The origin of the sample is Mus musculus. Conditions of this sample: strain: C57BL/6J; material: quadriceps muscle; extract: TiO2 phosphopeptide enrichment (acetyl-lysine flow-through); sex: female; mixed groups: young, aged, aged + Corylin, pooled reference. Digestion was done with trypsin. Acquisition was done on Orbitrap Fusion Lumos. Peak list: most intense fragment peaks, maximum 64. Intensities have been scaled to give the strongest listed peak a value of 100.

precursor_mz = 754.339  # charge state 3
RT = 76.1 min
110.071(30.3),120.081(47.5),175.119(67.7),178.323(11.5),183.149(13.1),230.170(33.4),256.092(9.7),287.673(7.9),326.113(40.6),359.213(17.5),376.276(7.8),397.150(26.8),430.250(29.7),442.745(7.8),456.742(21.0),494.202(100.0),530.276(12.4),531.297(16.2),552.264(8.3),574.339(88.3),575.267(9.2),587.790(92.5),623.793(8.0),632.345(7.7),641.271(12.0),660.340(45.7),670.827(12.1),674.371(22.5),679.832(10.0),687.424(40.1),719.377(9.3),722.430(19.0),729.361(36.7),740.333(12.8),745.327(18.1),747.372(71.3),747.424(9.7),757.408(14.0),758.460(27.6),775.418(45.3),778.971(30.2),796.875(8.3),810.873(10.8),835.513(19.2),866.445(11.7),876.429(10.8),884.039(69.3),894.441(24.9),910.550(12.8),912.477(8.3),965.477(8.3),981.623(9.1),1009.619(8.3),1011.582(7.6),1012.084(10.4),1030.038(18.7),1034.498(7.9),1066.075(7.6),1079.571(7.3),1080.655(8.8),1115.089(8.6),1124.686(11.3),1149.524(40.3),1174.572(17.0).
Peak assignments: y4 494.20, b8++ 587.79, y1 175.12, Imm-F 120.08, b5 775.42, y2 326.11, whole tag 230.17, Imm-H 110.07, b2 430.25, y3 397.15, b4 674.37, b6++ 456.74, b11-H2O++ 745.33, b1 359.21, b8 1174.57, b5-H2O 757.41, b7++ 530.28, b10-H2O++ 670.83, y5 641.27, b12++ 810.87, b10++ 679.83, a5 747.42, b6 912.48
Leading candidate: (+229.16)-EAPFTHFDPSC(+45.99)LFPAC(+47.98)R (90%)
Modified residues: a TMT 6/10/11-plex tag on the N-terminus, methylthio (MMTS) blocking on C11 and trioxidation on C16
Molecular formula: C97[13C]4H146N23[15N]O29S3
Theoretical neutral mass: 2259.9954 Da
Explained intensity: 47%
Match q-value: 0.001
Protein match: Carbonic anhydrase 3 (Ca3, P16015)
Protein's organism: Mus musculus
Residues the ladder does not order: P3-F4, P9-S10, C11-L12